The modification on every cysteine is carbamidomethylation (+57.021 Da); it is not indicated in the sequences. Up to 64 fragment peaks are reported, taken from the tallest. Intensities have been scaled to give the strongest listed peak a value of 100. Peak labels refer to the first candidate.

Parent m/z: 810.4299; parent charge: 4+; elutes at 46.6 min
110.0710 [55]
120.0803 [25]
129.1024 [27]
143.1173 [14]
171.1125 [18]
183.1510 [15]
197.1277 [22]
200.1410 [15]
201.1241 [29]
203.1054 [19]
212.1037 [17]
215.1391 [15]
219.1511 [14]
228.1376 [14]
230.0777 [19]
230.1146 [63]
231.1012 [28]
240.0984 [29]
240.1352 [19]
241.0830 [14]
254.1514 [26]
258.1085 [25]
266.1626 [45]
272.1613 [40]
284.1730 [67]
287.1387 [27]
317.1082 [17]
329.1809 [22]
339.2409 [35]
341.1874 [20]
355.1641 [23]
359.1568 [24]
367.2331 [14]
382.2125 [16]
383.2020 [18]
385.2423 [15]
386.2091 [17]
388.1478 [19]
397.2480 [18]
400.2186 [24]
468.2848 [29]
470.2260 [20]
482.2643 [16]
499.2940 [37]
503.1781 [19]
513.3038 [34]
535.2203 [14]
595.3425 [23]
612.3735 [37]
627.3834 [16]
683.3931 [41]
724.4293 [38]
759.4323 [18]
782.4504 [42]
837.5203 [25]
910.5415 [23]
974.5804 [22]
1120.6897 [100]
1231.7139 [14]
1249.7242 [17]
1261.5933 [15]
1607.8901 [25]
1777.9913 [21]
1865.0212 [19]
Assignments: 110.07 immonium H | 120.08 immonium F | 129.10 y1-18 | 143.12 a2 | 171.11 b2 | 197.13 int IT-18 | 201.12 int LS | 212.10 int TQ-18 | 215.14 int IT | 230.08 int DN | 230.11 int TQ | 240.10 int EQ-18 | 254.15 int GIT-18 | 258.11 int EQ | 266.16 y2-18 | 272.16 int GIT | 284.17 y2 | 317.11 int SDN | 329.18 int TQV | 339.24 int PLK | 359.16 int TEQ | 367.23 b4-18 | 385.24 b4 | 388.15 int SDNA | 397.25 y3 | 400.22 int GITQ | 468.28 y4 | 513.30 b5 | 595.34 b6-17 | 612.37 b6 | 683.39 y6 | 759.43 b7 | 782.45 y7 | 910.54 y8 | 1120.69 y10 | 1231.71 y11-18 | 1249.72 y11 | 1261.59 b12 | 1607.89 y14 | 1777.99 y16 | 1865.02 y17
Top candidate: LGITQVFSDNADLSGITEQEPLKVSQALHK [95%]
Formula: C142H232N38O48; Theoretical neutral mass: 3237.6881 Da; Explained intensity: 72%; Observed mass: 3237.690 Da; Residues whose order the peaks leave open: L1-G2, I3-T4, S8-D12, G15-I16, T17-Q19, P21-L22, S25-Q26, H29-K30

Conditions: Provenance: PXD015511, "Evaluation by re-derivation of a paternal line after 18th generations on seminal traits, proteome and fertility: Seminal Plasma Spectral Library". The sample derives from Oryctolagus cuniculus. Digestion of the proteins employed trypsin. Data were collected on TripleTOF 5600.